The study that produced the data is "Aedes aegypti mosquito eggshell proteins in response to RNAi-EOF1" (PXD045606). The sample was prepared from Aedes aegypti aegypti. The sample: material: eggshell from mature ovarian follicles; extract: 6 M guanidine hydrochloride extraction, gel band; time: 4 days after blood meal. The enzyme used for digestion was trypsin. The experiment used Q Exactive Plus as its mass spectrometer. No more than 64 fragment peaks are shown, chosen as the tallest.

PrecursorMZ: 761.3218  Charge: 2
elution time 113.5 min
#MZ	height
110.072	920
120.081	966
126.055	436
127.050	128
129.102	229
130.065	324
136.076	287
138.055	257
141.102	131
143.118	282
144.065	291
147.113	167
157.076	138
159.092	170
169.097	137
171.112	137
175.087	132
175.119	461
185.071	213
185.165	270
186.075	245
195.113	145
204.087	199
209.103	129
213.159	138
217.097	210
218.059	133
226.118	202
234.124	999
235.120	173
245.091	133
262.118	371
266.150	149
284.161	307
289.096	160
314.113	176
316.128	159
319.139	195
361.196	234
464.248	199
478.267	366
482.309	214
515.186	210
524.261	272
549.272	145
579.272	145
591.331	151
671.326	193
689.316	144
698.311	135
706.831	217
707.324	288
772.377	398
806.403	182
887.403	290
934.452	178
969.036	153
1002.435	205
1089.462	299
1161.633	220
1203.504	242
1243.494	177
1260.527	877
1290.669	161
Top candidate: NFGNSDDTFYWR (confidence 0.99)
PTMs: none | Molecular formula: C69H88N18O22 | Mass error: -2.0 ppm | Cleavages seen: 10 of 11 | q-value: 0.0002 | Neutral mass: 1520.629 Da
Assignments:
imm F 120.081
imm Y 136.076
imm W 159.092
y1 175.119
a2 234.124
b2-NH3 245.091
b2 262.118
b3 319.139
y2 361.196
y3 524.261
y4 671.326
y5 772.377
y6 887.403
y7 1002.435
y8 1089.462
y9 1203.504
y10-NH3 1243.494
y10 1260.527